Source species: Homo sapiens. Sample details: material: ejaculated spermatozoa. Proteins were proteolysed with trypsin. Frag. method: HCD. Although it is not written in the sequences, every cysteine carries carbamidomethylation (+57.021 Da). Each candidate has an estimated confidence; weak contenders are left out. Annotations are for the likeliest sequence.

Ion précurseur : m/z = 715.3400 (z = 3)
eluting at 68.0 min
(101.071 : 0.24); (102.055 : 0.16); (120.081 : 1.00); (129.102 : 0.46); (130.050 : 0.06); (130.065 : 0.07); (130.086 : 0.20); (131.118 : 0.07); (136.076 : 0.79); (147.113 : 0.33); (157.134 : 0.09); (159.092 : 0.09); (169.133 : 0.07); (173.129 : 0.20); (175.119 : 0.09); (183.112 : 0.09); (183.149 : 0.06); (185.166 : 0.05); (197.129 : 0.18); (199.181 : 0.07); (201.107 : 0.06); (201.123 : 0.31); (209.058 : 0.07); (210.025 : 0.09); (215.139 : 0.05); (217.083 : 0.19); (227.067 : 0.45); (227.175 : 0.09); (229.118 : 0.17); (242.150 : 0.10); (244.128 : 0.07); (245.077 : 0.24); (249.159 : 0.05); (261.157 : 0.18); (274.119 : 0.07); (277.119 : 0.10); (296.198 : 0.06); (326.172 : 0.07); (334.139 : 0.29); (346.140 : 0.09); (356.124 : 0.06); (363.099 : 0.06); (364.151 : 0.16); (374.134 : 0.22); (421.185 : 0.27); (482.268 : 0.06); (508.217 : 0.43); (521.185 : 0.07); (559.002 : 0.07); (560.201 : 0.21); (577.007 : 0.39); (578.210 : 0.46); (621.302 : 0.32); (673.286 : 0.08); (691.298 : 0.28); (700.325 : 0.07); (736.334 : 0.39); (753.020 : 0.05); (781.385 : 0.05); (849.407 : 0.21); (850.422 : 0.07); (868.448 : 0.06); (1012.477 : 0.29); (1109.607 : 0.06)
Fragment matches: imm. Q 101.07, imm. E 102.06, imm. F 120.08, y1-H2O 129.10, a1 130.05, y1-NH3 130.09, imm. Y 136.08, y1 147.11, LS-CO internal 173.13, LS-H2O internal 183.11, LL-CO internal 199.18, LS internal 201.12, a2 217.08, b2-H2O 227.07, LL internal 227.18, LD internal 229.12, LQ internal 242.15, y2-NH3 244.13, b2 245.08, y2 261.16, FE internal 277.12, FEG internal 334.14, a3 364.15, b3-H2O 374.13, y3 421.19, y4 508.22, b4 521.19, b5-H2O 560.20, b5 578.21, y5 621.30, b6-H2O 673.29, b6 691.30, y6 736.33, y7 849.41, y15-NH3²⁺ 868.45, y8 1012.48
Match: (ac)-DSFEGLLSLQYLDLSCNK 0.90
Modifications: acetylation on the N-terminus
Elemental formula: C94H146N22O33S
Calculated mass: 2143.0143 Da
Backbone bonds with an ion: 12 of 17